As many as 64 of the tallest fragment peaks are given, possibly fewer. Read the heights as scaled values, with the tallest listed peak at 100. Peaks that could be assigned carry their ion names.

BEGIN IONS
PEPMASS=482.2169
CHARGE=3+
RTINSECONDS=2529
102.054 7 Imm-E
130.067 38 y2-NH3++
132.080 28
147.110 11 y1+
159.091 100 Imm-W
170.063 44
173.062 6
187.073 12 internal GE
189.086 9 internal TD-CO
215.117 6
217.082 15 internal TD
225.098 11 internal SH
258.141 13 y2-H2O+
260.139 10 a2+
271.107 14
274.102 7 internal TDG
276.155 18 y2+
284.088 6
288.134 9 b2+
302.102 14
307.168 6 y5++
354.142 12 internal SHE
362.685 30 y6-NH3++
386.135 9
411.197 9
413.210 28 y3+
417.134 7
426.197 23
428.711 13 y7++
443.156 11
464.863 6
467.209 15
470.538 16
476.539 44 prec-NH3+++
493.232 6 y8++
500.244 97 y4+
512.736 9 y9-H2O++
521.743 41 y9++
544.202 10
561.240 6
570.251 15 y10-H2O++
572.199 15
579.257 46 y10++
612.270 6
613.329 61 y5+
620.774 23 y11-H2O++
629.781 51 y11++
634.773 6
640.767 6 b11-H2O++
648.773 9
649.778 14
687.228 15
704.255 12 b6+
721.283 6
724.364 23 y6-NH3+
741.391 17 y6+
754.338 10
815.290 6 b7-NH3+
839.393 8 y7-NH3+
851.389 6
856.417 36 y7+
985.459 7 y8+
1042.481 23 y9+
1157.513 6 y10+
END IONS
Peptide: WTDGEDQLSHEK [0.99]
Molecular formula: C61H89N17O24; Calculated monoisotopic mass: 1443.6266 Da; Mass error: +1.5 ppm; Explained intensity: 74%; Backbone bonds with an ion: 11 of 11; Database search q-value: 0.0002; Order not fixed by the main ion series: none

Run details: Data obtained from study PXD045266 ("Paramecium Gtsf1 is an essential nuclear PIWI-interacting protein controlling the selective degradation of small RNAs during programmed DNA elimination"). Species: Paramecium triaurelia. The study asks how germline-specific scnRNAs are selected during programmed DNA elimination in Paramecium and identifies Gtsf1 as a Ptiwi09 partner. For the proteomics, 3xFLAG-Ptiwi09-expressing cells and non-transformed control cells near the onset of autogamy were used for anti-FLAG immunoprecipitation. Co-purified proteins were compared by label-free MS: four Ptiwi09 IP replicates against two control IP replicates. The sample: strain: 51; material: whole cells; time: about 1.5 h before onset of autogamy; extract: anti-FLAG immunoprecipitation. Enzymatic digestion was performed using trypsin. Measured on LTQ Orbitrap Elite.